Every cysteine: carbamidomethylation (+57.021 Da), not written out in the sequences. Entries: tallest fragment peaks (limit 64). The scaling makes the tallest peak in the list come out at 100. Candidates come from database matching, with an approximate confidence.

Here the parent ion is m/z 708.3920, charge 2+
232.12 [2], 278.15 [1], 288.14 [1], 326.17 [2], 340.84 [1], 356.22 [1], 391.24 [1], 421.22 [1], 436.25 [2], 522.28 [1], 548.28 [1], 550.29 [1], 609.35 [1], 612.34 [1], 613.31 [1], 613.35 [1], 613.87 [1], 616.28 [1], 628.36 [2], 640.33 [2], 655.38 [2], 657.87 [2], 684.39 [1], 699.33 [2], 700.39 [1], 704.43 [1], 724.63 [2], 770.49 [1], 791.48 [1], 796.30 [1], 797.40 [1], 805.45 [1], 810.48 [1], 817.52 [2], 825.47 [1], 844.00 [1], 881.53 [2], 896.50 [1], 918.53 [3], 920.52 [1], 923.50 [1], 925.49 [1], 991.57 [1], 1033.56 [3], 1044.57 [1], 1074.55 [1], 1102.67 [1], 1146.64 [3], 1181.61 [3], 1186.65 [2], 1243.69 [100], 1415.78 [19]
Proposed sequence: TAPLDLK(hib)AEIMK
Chance of being right: 0.90
Modified residues: hydroxyisobutyrylation on K7; Monoisotopic mass: 1414.7742 Da; Precursor mass error: -3.3 ppm; Explained intensity: 70%; Bonds covered: 10 of 11; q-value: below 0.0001; From protein: Histamine N-methyltransferase (Hnmt, Q91VF2); Location: 254-265
Peak labels: 278.15 y(2) +MK; 391.24 y(3) +I; 805.45 y(6) +K(hib)AE; 918.53 y(7) +L; 1033.56 y(8) +D; 1146.64 y(9) +L; 1243.69 y(10) +P; 657.87 y(11)²⁺ +A; 825.47 b(7); 896.50 b(8) +A; 1415.78 p

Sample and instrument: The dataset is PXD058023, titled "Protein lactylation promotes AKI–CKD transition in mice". Material from Mus musculus was analysed. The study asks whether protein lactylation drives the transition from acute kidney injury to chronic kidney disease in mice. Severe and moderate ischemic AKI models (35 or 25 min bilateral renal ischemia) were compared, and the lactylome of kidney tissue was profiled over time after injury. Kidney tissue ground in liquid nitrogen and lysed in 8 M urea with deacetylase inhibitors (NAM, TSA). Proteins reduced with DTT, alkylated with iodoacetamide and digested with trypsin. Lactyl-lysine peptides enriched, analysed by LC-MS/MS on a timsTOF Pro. Sample details: material: kidney. The protease used was trypsin. Data acquired on timsTOF Pro. Fragments with a clear isotope pattern were recalculated as singly charged ions.